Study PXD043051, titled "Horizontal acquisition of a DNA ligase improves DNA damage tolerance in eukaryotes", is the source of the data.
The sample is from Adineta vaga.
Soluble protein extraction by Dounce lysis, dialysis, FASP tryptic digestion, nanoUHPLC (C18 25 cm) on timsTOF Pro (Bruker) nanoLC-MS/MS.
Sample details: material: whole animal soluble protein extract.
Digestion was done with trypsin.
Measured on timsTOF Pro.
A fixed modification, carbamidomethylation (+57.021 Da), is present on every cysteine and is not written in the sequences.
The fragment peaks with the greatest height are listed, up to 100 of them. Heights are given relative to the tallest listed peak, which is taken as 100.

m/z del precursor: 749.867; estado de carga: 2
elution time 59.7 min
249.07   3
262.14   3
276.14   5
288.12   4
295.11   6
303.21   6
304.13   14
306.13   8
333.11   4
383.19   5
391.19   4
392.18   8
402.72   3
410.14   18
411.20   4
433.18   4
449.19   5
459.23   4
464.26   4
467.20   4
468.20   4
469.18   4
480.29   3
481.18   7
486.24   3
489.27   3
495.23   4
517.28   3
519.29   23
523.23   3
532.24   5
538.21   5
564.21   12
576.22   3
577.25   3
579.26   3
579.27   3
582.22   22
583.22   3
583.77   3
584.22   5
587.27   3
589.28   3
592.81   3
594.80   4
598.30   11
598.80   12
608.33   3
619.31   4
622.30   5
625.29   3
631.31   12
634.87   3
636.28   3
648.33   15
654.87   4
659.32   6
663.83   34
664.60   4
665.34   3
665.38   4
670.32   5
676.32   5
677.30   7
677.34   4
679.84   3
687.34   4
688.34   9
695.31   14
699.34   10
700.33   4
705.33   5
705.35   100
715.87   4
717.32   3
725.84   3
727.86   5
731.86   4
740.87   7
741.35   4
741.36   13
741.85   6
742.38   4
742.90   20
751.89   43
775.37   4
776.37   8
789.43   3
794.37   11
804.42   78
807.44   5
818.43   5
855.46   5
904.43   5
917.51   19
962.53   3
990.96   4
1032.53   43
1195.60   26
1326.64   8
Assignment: TAMYDLVGETDRK [99%]
Modifications: none; Elemental formula: C63H103N17O23S; Calculated monoisotopic mass: 1497.7133 Da; Matched intensity: 63%; Termini: one end was not made by the enzyme; Order taken from the database: T10-D11, R12-K13
Peaks accounted for: 276.14 -> a3, 288.12 -> GET internal, 303.21 -> y2, 304.13 -> b3, 392.18 -> YDL internal, 402.72 -> y7++, 410.14 -> MYD internal, 449.19 -> b4-H2O, 467.20 -> b4, 481.18 -> AMYD internal, 519.29 -> y4, 523.23 -> MYDL internal, 564.21 -> b5-H2O, 582.22 -> b5, 598.30 -> y10++, 598.80 -> y10++ M+1, 631.31 -> y5-NH3, 648.33 -> y5, 663.83 -> y11++, 677.30 -> b6-H2O, 687.34 -> y6-H2O, 695.31 -> b6, 699.34 -> y12++, 705.35 -> y6, 740.87 -> prec-H2O++, 741.35 -> prec-NH3++, 741.85 -> prec-NH3++ M+1, 776.37 -> b7-H2O, 794.37 -> b7, 804.42 -> y7, 917.51 -> y8, 1032.53 -> y9, 1195.60 -> y10, 1326.64 -> y11